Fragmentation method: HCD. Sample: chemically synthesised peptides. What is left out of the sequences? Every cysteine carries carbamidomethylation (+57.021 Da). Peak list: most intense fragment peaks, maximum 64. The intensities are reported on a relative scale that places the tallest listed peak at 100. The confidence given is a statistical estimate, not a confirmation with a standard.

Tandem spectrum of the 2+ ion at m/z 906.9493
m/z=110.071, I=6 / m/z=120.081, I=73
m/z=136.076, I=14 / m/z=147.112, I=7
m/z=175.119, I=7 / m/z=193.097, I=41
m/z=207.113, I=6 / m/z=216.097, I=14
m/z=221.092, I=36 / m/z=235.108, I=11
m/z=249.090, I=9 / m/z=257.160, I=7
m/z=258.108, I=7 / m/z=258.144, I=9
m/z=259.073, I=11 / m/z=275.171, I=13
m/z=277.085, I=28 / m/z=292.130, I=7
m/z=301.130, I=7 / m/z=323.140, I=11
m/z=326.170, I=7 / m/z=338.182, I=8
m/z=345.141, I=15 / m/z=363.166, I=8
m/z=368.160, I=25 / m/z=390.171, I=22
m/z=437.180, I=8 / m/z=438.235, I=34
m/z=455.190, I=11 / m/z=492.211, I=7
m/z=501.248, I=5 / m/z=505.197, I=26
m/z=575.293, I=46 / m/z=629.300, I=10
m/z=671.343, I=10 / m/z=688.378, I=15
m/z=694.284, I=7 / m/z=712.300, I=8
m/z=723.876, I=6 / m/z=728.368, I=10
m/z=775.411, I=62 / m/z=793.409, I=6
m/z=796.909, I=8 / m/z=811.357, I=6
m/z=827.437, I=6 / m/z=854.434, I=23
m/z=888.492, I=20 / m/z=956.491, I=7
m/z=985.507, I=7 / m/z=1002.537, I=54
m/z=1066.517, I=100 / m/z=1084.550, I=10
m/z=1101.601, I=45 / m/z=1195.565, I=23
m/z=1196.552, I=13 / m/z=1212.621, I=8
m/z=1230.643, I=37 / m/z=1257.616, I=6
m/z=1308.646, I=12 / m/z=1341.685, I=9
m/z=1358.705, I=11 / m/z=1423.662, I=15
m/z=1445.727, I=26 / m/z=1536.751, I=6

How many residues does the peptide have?
15 residues long.

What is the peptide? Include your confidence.
GYFSQEVNISLHYQK - 99%

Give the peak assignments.
147.112,y1 +K
275.171,y2 +Q
438.235,y3 +Y
575.293,y4 +H
688.378,y5 +L
775.411,y6 +S
888.492,y7 +I
1002.537,y8 +N
1101.601,y9 +V
1230.643,y10 +E
1358.705,y11 +Q
1445.727,y12 +S
796.909,y13++ +F
221.092,b2 +GY
368.160,b3 +F
455.190,b4 +S
712.300,b6 +QE
811.357,b7 +V
257.160,y2-H2O
258.144,y2-NH3
671.343,y5-NH3
985.507,y8-NH3
1341.685,y11-NH3
437.180,b4-H2O
694.284,b6-H2O
193.097,a2
207.113,FS-CO internal
216.097,SQ internal
235.108,FS internal
258.108,QE internal
292.130,YQ internal
301.130,HY internal
338.182,SLH internal
345.141,SQE internal
363.166,FSQ internal
492.211,FSQE internal
501.248,SLHY internal
110.071,imm(H)
120.081,imm(F)
136.076,imm(Y)

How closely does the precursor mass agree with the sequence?
The calculated value is m/z 906.9494, and the resulting error is -0.1 ppm.

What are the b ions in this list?
b2, b3, b4, b6 and b7.

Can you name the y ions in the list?
y1, y2, y3, y4, y5, y6, y7, y8, y9, y10, y11, y12 and y13.

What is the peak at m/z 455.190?
The ion observed at m/z 455.190 is b4. It represents the first 4 residues (GYFS), charge 1+.